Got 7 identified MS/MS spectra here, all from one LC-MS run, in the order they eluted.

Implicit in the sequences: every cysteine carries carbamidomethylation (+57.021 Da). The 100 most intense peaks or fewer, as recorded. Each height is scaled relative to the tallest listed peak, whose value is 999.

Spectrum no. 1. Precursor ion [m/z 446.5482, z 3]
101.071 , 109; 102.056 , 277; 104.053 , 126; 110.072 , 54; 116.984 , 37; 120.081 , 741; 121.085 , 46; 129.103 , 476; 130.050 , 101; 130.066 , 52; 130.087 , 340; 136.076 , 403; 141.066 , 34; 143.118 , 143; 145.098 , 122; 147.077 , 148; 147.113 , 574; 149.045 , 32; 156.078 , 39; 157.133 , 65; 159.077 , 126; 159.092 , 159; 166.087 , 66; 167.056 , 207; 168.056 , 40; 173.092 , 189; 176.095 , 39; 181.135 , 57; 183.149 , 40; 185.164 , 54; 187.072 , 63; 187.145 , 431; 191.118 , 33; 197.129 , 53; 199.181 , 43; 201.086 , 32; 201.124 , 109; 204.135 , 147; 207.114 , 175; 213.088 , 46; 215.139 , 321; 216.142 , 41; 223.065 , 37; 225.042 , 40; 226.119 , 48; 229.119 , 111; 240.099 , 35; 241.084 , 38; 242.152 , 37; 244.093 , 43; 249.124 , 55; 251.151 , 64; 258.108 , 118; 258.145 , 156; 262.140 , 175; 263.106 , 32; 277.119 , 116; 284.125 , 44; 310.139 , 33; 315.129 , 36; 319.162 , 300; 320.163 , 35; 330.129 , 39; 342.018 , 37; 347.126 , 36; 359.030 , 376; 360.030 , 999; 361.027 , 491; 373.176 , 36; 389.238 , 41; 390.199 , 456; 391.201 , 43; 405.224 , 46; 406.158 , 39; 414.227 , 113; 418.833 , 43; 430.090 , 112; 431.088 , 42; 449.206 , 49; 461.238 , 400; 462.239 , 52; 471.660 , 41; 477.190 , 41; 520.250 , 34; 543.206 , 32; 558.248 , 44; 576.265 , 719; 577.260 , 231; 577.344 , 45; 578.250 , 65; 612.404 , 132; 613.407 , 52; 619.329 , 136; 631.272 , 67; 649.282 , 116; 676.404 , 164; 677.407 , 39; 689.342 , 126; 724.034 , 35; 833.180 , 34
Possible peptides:
1) TAFQ(+0.98)EALDAAGDK 99%
Peaks accounted for: 147.113 (y1), 262.140 (y2), 319.162 (y3), 390.199 (y4), 461.238 (y5), 576.265 (y6), 689.342 (y7), 173.092 (b2), 449.206 (b4), 578.250 (b5), 649.282 (b6), 129.103 (y1-H2O), 130.087 (y1-NH3), 373.176 (y4-NH3), 558.248 (y6-H2O), 631.272 (b6-H2O), 145.098 (a2), 244.093 (internal AGD), 258.108 (internal DAA), 315.129 (internal DAAG), 330.129 (internal Q(+0.98)EA), 102.056 (immonium E), 120.081 (immonium F), 121.085 (immonium F M+1), 320.163 (y3 M+1), 391.201 (y4 M+1), 462.239 (y5 M+1)

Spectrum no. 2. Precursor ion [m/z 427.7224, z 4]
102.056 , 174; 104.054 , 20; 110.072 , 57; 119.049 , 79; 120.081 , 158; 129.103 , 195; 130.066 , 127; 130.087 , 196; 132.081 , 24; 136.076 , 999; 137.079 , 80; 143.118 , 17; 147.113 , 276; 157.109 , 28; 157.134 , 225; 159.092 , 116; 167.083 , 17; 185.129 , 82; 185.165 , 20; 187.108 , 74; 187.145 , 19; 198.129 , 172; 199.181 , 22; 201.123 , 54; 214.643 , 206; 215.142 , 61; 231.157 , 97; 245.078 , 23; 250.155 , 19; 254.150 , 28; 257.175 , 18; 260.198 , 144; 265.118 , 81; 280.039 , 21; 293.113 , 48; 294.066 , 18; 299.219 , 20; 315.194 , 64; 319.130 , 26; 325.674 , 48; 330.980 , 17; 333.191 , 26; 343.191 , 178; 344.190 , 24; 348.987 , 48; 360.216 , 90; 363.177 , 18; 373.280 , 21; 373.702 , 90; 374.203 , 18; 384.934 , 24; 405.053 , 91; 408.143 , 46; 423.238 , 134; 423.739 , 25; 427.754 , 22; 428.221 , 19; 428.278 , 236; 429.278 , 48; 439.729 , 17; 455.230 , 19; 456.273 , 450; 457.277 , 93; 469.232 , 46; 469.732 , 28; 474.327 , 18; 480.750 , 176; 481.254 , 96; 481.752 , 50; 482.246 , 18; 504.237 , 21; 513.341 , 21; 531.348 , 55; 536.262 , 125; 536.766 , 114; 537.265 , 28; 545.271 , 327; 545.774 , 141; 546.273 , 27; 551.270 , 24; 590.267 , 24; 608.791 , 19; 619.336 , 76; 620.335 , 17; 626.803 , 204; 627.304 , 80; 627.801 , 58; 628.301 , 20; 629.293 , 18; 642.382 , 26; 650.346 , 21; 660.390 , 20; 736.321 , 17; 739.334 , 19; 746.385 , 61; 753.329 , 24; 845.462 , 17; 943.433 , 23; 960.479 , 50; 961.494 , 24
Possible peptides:
1) RWIYEDVERQWK 99%
Peaks accounted for: 147.113 (y1), 333.191 (y2), 373.702 (y5 2+), 845.462 (y6), 423.238 (y6 2+), 480.750 (y7 2+), 545.271 (y8 2+), 626.803 (y9 2+), 343.191 (b2), 456.273 (b3), 619.336 (b4), 129.103 (y1-H2O), 130.087 (y1-NH3), 536.262 (y8-H2O 2+), 315.194 (a2), 245.078 (internal ED), 265.118 (internal YE-CO), 293.113 (internal YE), 408.143 (internal YED), 102.056 (immonium E), 136.076 (immonium Y), 159.092 (immonium W), 137.079 (immonium Y M+1), 344.190 (b2 M+1), 374.203 (y5 2+ M+1), 423.739 (y6 2+ M+1), 457.277 (b3 M+1), 481.254 (y7 2+ M+1), 481.752 (y7 2+ M+2), 536.766 (y8-H2O 2+ M+1), 537.265 (y8-H2O 2+ M+2), 545.774 (y8 2+ M+1), 546.273 (y8 2+ M+2), 620.335 (b4 M+1), 627.304 (y9 2+ M+1), 627.801 (y9 2+ M+2), 628.301 (y9 2+ M+3)

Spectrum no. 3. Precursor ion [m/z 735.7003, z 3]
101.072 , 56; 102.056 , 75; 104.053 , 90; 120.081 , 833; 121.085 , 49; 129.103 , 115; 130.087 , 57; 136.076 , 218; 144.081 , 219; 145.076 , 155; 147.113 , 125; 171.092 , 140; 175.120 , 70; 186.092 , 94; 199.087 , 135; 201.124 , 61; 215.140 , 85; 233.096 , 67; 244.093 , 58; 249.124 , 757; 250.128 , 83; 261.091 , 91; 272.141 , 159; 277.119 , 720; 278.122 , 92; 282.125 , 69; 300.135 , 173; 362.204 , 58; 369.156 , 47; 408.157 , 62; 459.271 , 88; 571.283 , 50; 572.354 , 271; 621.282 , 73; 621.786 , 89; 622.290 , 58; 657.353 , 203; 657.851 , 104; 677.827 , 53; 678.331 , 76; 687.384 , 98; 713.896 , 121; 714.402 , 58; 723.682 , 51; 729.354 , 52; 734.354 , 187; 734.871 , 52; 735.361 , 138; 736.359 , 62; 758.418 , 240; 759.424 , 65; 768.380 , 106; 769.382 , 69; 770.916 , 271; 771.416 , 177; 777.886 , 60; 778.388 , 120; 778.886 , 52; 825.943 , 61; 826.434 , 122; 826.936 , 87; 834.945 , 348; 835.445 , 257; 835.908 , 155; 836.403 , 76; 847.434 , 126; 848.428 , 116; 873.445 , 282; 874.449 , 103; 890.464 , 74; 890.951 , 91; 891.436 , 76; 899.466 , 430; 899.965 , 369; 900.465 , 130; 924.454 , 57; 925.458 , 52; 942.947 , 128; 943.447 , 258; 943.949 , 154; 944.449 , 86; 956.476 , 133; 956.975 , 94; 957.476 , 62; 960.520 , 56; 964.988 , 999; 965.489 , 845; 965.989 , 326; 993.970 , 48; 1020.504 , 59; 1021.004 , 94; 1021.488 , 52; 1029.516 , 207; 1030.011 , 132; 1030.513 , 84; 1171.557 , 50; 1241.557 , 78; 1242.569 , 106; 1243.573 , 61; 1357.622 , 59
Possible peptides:
1) FEMEQNLRQGVDADINGLR 99%
Peaks accounted for: 175.120 (y1), 459.271 (y4), 572.354 (y5), 687.384 (y6), 758.418 (y7), 873.445 (y8), 657.353 (y12 2+), 713.896 (y13 2+), 770.916 (y14 2+), 834.945 (y15 2+), 899.466 (y16 2+), 964.988 (y17 2+), 277.119 (b2), 408.157 (b3), 825.943 (y15-H2O 2+), 826.434 (y15-NH3 2+), 890.464 (y16-H2O 2+), 890.951 (y16-NH3 2+), 956.476 (y17-NH3 2+), 1020.504 (y18-H2O 2+), 1021.004 (y18-NH3 2+), 249.124 (a2), 233.096 (internal EM-CO), 261.091 (internal EM), 101.072 (immonium Q), 102.056 (immonium E), 104.053 (immonium M), 120.081 (immonium F), 121.085 (immonium F M+1), 250.128 (a2 M+1), 278.122 (b2 M+1), 657.851 (y12 2+ M+1), 714.402 (y13 2+ M+1), 759.424 (y7 M+1), 771.416 (y14 2+ M+1), 826.936 (y15-NH3 2+ M+1), 835.445 (y15 2+ M+1), 874.449 (y8 M+1), 899.965 (y16 2+ M+1), 900.465 (y16 2+ M+2), 956.975 (y17-NH3 2+ M+1), 957.476 (y17-NH3 2+ M+2), 965.489 (y17 2+ M+1), 965.989 (y17 2+ M+2)

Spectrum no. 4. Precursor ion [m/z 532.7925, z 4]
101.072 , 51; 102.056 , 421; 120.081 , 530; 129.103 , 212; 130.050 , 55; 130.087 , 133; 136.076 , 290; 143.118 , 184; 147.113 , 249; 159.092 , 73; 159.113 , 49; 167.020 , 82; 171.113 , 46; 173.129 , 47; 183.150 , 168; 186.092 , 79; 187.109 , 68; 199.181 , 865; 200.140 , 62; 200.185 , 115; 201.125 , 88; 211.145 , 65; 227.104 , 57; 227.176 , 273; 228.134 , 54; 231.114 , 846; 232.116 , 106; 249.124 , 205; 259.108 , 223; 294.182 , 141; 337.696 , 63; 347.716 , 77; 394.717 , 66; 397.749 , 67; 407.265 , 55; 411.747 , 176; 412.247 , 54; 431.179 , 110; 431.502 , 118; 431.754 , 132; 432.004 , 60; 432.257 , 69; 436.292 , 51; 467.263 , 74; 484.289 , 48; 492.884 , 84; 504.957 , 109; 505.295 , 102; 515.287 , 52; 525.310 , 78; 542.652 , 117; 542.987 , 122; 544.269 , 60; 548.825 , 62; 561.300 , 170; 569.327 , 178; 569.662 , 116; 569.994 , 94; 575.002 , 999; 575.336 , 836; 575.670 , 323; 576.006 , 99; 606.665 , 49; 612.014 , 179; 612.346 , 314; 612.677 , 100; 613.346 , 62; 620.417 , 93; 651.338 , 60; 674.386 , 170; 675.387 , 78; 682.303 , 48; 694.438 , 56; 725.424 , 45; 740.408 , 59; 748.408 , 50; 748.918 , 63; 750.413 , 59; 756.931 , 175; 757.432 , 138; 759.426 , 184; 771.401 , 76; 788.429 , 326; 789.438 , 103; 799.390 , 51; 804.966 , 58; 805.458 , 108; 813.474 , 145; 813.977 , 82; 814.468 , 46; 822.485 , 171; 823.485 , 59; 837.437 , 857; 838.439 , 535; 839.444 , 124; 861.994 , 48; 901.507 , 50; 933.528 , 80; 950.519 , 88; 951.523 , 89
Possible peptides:
1) EFEPLLRVDQLNLEREK 99%
Peaks accounted for: 147.113 (y1), 561.300 (y4), 674.386 (y5), 337.696 (y5 2+), 788.429 (y6), 394.717 (y6 2+), 901.507 (y7), 515.287 (y8 2+), 467.263 (y11 3+), 756.931 (y12 2+), 504.957 (y12 3+), 813.474 (y13 2+), 542.652 (y13 3+), 861.994 (y14 2+), 575.002 (y14 3+), 431.502 (y14 4+), 129.103 (y1-H2O), 130.087 (y1-NH3), 544.269 (y4-NH3), 771.401 (y6-NH3), 804.966 (y13-NH3 2+), 259.108 (b2-H2O), 102.056 (a1), 249.124 (a2), 484.289 (internal LRVD), 101.072 (immonium Q), 120.081 (immonium F), 431.754 (y14 4+ M+1), 432.004 (y14 4+ M+2), 432.257 (y14 4+ M+3), 505.295 (y12 3+ M+1), 542.987 (y13 3+ M+1), 575.336 (y14 3+ M+1), 575.670 (y14 3+ M+2), 576.006 (y14 3+ M+3), 675.387 (y5 M+1), 757.432 (y12 2+ M+1), 789.438 (y6 M+1), 813.977 (y13 2+ M+1)

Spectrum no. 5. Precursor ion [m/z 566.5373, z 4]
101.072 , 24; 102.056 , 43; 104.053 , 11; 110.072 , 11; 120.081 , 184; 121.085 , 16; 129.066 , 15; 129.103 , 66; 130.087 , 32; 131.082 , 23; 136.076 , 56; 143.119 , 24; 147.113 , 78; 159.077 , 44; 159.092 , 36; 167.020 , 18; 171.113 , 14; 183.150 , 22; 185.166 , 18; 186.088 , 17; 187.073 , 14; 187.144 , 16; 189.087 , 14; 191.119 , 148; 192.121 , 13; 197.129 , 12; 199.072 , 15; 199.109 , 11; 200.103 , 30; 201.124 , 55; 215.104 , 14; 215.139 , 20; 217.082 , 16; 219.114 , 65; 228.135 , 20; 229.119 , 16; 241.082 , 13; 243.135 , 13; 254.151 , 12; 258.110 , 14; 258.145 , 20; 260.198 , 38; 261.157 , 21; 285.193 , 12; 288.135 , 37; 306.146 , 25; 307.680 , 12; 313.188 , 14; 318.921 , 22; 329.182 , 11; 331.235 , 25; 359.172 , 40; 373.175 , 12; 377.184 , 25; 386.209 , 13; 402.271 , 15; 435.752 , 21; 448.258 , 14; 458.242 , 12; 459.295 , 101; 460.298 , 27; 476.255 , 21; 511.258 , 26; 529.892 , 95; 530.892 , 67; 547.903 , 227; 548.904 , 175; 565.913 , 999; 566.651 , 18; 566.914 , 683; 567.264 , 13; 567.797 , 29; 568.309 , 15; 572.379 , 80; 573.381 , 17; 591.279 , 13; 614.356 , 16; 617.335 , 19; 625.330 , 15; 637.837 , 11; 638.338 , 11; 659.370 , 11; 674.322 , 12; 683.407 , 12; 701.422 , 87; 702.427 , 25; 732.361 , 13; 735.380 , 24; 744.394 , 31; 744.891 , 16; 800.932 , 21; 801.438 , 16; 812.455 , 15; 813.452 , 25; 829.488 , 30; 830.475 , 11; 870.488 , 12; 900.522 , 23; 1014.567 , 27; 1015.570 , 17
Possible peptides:
1) AFSAVDTDGNGTINAQELGAALK 99%
Peaks accounted for: 147.113 (y1), 260.198 (y2), 331.235 (y3), 402.271 (y4), 459.295 (y5), 572.379 (y6), 701.422 (y7), 829.488 (y8), 900.522 (y9), 1014.567 (y10), 219.114 (b2), 306.146 (b3), 377.184 (b4), 476.255 (b5), 591.279 (b6), 129.103 (y1-H2O), 130.087 (y1-NH3), 683.407 (y7-H2O), 812.455 (y8-NH3), 288.135 (b3-H2O), 359.172 (b4-H2O), 458.242 (b5-H2O), 674.322 (b7-H2O), 191.119 (a2), 448.258 (a5), 129.066 (internal GA), 131.082 (internal SA-CO), 143.119 (internal AV-CO), 159.077 (internal SA), 171.113 (internal AV), 186.088 (internal NA), 187.144 (internal TI-CO), 189.087 (internal DT-CO), 197.129 (internal TI-H2O), 199.072 (internal DT-H2O), 200.103 (internal AQ), 215.104 (internal VD), 215.139 (internal TI), 217.082 (internal DT), 228.135 (internal IN), 243.135 (internal EL), 258.110 (internal QE), 258.145 (internal SAV), 313.188 (internal LGAA), 329.182 (internal TIN), 373.175 (internal SAVD), 101.072 (immonium Q), 102.056 (immonium E), 120.081 (immonium F), 121.085 (immonium F M+1), 192.121 (a2 M+1), 460.298 (y5 M+1), 573.381 (y6 M+1), 702.427 (y7 M+1), 1015.570 (y10 M+1)

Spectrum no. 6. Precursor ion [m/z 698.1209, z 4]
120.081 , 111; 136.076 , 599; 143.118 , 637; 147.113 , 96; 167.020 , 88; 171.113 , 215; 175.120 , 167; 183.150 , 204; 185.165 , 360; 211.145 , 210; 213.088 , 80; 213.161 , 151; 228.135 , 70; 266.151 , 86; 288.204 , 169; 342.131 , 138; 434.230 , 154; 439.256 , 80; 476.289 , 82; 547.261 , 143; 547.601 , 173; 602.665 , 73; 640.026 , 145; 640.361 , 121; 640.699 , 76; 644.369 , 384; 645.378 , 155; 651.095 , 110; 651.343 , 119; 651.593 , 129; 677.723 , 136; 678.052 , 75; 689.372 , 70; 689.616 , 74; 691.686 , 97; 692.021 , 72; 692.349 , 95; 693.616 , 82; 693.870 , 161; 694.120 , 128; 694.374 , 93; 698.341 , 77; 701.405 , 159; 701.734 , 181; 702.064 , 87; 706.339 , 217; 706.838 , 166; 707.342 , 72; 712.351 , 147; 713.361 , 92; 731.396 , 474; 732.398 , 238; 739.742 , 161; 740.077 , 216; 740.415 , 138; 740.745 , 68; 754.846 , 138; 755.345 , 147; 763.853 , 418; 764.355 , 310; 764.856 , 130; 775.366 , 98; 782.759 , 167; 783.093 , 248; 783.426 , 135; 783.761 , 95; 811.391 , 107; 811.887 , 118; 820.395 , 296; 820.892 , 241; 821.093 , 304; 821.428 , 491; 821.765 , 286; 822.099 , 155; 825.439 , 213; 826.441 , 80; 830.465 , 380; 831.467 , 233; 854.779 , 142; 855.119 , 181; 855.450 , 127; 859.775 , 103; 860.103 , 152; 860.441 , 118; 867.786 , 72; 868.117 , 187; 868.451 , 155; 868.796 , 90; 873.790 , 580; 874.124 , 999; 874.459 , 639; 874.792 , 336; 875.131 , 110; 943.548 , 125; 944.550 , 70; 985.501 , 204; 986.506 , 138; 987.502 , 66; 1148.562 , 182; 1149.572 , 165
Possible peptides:
1) GLGTDEDAIISVLAYRNTAQRQEIR 90%
Peaks accounted for: 175.120 (y1), 288.204 (y2), 701.405 (y5), 640.026 (y16 3+), 677.723 (y17 3+), 739.742 (y19 3+), 782.759 (y20 3+), 821.093 (y21 3+), 854.779 (y22 3+), 873.790 (y23 3+), 171.113 (b2), 228.135 (b3), 143.118 (a2), 693.616 (prec-H2O 4+), 693.870 (prec-NH3 4+), 136.076 (immonium Y), 640.361 (y16 3+ M+1), 640.699 (y16 3+ M+2), 678.052 (y17 3+ M+1), 694.120 (prec-NH3 4+ M+1), 694.374 (prec-NH3 4+ M+2), 740.077 (y19 3+ M+1), 740.415 (y19 3+ M+2), 740.745 (y19 3+ M+3), 783.093 (y20 3+ M+1), 783.426 (y20 3+ M+2), 783.761 (y20 3+ M+3), 821.428 (y21 3+ M+1), 821.765 (y21 3+ M+2), 822.099 (y21 3+ M+3), 855.119 (y22 3+ M+1), 855.450 (y22 3+ M+2), 874.124 (y23 3+ M+1), 874.459 (y23 3+ M+2), 874.792 (y23 3+ M+3)
Probably co-isolated: PLPPAPAPDEYLVSPITGEK, charge 3, m/z 697.71; its peaks: 147.113 (y1), 211.145 (b2), 476.289 (b5), 731.396 (y7), 830.465 (y8), 943.548 (y9), 985.501 (b10), 1148.562 (b11)

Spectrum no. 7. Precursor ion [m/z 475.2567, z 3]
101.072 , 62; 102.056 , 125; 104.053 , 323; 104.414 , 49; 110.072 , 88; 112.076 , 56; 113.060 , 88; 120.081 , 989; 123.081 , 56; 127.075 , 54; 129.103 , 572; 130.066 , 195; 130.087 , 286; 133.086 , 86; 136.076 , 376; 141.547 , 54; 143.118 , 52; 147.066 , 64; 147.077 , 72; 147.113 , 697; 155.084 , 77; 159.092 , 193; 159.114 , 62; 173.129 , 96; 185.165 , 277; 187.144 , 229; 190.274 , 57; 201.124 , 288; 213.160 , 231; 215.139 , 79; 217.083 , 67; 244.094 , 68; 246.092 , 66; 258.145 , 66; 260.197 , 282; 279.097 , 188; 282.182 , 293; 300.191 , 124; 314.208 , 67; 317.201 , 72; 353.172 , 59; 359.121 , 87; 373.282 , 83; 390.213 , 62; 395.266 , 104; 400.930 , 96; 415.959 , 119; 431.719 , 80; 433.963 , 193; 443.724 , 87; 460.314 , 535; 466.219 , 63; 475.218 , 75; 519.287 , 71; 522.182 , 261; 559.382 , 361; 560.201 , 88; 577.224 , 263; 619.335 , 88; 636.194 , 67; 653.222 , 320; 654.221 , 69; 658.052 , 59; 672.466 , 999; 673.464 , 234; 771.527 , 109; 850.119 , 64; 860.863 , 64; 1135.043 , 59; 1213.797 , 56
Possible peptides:
1) YDENMVLVSLLK 99%
Peaks accounted for: 147.113 (y1), 260.197 (y2), 373.282 (y3), 187.144 (y3 2+), 460.314 (y4), 559.382 (y5), 672.466 (y6), 771.527 (y7), 279.097 (b2), 522.182 (b4), 653.222 (b5), 129.103 (y1-H2O), 130.087 (y1-NH3), 636.194 (b5-NH3), 173.129 (internal SL-CO), 185.165 (internal VL-CO), 201.124 (internal SL), 213.160 (internal VL), 244.094 (internal EN), 246.092 (internal NM), 282.182 (internal LVS-H2O), 300.191 (internal LVS), 314.208 (internal SLL), 359.121 (internal DEN), 102.056 (immonium E), 104.053 (immonium M), 136.076 (immonium Y), 654.221 (b5 M+1), 673.464 (y6 M+1)

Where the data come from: The specimen is from Homo sapiens. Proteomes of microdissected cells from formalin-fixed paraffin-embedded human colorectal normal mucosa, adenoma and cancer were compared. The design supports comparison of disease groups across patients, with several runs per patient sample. The protease here was trypsin. Fragmentation by HCD.